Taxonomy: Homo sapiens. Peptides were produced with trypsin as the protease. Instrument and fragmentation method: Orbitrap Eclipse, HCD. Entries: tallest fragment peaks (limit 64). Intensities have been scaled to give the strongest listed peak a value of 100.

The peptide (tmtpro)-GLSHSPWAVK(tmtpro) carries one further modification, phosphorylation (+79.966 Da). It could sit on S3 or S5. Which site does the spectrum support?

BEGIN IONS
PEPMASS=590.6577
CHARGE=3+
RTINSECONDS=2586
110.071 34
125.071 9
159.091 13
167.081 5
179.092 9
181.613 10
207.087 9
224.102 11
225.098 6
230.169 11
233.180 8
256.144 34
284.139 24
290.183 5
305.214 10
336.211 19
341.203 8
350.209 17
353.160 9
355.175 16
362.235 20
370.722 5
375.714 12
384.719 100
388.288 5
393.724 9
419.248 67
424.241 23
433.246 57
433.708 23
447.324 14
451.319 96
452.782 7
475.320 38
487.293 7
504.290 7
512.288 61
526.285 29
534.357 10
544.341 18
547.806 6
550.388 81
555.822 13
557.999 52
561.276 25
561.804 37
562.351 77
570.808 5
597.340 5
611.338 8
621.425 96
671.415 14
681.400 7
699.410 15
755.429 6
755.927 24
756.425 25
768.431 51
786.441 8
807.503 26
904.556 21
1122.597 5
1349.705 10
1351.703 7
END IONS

So it is S5: (tmtpro)-GLSHS(ph)PWAVK(tmtpro). The assignment to S5 agrees with b4^2 at 350.209, b3 at 562.351 and b4 at 699.410, while the assignment to S3 does not.

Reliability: 99%
Peak labels:
| m/z | ion |
|---|---|
| 110.07 | immonium H |
| 159.09 | immonium W |
| 207.09 | SH-H2O internal |
| 225.10 | SH internal |
| 256.14 | PW-CO internal |
| 284.14 | PW internal |
| 305.21 | cleaved tag |
| 341.20 | b4-H2O^2 |
| 350.21 | b4^2 |
| 355.18 | PWA internal |
| 362.24 | b1 |
| 384.72 | b5-H3PO4^2 |
| 433.25 | b6-H3PO4^2 |
| 433.71 | b5^2 |
| 447.32 | a2 |
| 451.32 | y1 |
| 452.78 | y5^2 |
| 475.32 | b2 |
| 487.29 | y6-H3PO4^2 |
| 526.29 | b7-H3PO4^2 |
| 534.36 | a3 |
| 544.34 | b3-H2O |
| 550.39 | y2 |
| 555.82 | y7-H3PO4^2 |
| 558.00 | precursor-H3PO4^3 |
| 561.80 | b8-H3PO4^2 |
| 562.35 | b3 |
| 611.34 | b9-H3PO4^2 |
| 621.43 | y3 |
| 671.42 | a4 |
| 681.40 | b4-H2O |
| 699.41 | b4 |
| 768.43 | b5-H3PO4 |
| 807.50 | y4 |
| 904.56 | y5 |
| 1122.60 | b8-H3PO4 |